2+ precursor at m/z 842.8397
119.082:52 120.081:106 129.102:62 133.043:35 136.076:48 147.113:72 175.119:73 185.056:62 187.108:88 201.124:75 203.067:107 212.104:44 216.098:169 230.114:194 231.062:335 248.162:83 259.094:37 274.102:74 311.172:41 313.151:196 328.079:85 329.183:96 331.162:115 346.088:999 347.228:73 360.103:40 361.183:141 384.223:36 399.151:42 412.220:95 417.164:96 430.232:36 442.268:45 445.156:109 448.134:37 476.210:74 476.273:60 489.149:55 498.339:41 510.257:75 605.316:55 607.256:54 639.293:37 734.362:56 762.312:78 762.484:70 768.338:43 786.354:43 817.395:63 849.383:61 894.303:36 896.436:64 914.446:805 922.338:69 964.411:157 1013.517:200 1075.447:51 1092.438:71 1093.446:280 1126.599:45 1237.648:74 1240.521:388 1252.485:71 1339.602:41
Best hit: DDDVFEDDEEEVTK
Estimated confidence: secure, 99%
Modifications: none
Chemical formula: C69H101N15O34
Mass error: +0.8 ppm
Bonds covered: 12 of 13
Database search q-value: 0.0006
Observed mass: 1683.665 Da
Specificity: one end was not made by the enzyme
Peak identities:
119.082 52 ?
120.081 106 imm F
129.102 62 y1-H2O
133.043 35 ?
136.076 48 ?
147.113 72 y1
175.119 73 ?
185.056 62 ?
187.108 88 ?
201.124 75 int(VT)
203.067 107 a2
212.104 44 ?
216.098 169 ?
230.114 194 ?
231.062 335 b2
248.162 83 y2
259.094 37 int(EE)
274.102 74 ?
311.172 41 ?
313.151 196 ?
328.079 85 b3-H2O
329.183 96 ?
331.162 115 ?
346.088 999 b3
347.228 73 y3
360.103 40 int(EDD)
361.183 141 ?
384.223 36 ?
399.151 42 ?
412.220 95 ?
417.164 96 a4
430.232 36 ?
442.268 45 ?
445.156 109 b4
448.134 37 ?
476.210 74 ?
476.273 60 y4
489.149 55 int(EDDE)
498.339 41 ?
510.257 75 ?
605.316 55 y5
607.256 54 ?
639.293 37 ?
734.362 56 y6
762.312 78 ?
762.484 70 ?
768.338 43 ?
786.354 43 ?
817.395 63 ?
849.383 61 y7
894.303 36 ?
896.436 64 ?
914.446 805 ?
922.338 69 ?
964.411 157 y8
1013.517 200 ?
1075.447 51 y9-H2O
1092.438 71 ?
1093.446 280 y9
1126.599 45 ?
1237.648 74 ?
1240.521 388 y10
1252.485 71 ?
1339.602 41 y11

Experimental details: Peptides were produced with trypsin as the protease. For these spectra the fragmentation method was HCD.